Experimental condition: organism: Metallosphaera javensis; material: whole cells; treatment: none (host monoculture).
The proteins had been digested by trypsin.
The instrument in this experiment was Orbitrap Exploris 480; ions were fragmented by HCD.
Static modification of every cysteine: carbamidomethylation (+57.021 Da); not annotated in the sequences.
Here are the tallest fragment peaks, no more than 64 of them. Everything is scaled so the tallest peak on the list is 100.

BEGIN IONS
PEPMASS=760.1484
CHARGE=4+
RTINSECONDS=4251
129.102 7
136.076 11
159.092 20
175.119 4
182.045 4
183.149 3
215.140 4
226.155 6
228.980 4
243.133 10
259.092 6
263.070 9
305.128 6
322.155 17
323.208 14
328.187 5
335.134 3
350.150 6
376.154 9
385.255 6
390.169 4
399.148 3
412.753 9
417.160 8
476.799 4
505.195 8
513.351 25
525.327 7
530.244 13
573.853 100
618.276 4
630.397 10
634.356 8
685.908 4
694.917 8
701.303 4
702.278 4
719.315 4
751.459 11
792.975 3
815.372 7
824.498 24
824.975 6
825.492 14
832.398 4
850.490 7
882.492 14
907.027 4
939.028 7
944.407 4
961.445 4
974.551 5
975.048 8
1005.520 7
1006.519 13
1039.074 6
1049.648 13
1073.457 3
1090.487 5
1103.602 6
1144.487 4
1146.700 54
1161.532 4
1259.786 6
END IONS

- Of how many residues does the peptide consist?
  Number of residues: 26.

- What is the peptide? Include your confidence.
    WYNGPTLEEALDM(+15.99)LEIPPKPVDKPLR | very high, 99%

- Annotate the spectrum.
  y1 175.119, y3 385.255, y4 513.351, y7 824.498, y7(2+) 412.753, y8(2+) 476.799, y9 1049.648, y9(2+) 525.327, y10 1146.700, y10(2+) 573.853, y11 1259.786, y11(2+) 630.397, y12(2+) 694.917, y13(2+) 751.459, y14(2+) 824.975, y15(2+) 882.492, y16(2+) 939.028, y17(2+) 974.551, y18(2+) 1039.074, y19(2+) 1103.602, b2 350.150, b6 719.315, b7 832.398, b8 961.445, b9 1090.487, b10 1161.532, y12-H2O(2+) 685.908, y14-CH4SO(2+) 792.975, y15-CH4SO(2+) 850.490, y16-CH4SO(2+) 907.027, b6-H2O 701.303, b7-NH3 815.372, b8-NH3 944.407, b9-NH3 1073.457, b10-NH3 1144.487, a2 322.155, internal-TL 215.140, internal-PK 226.155, internal-LE 243.133, internal-EE 259.092, internal-DM(+15.99) 263.070, internal-PPK 323.208, internal-YNG 335.134, internal-LDM(+15.99) 376.154, internal-M(+15.99)LE 390.169, internal-DM(+15.99)LE 505.195, internal-PPKPVD 634.356, immonium Y 136.076, immonium W 159.092, y17(2+) M+1 975.048

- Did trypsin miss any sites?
  None were missed.

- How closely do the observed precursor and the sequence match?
  The calculated value is m/z 760.1480, and the resulting error is +0.5 ppm.

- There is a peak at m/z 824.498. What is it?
  The signal at m/z 824.498 corresponds to y7, namely the last 7 residues (PVDKPLR), charge 1+.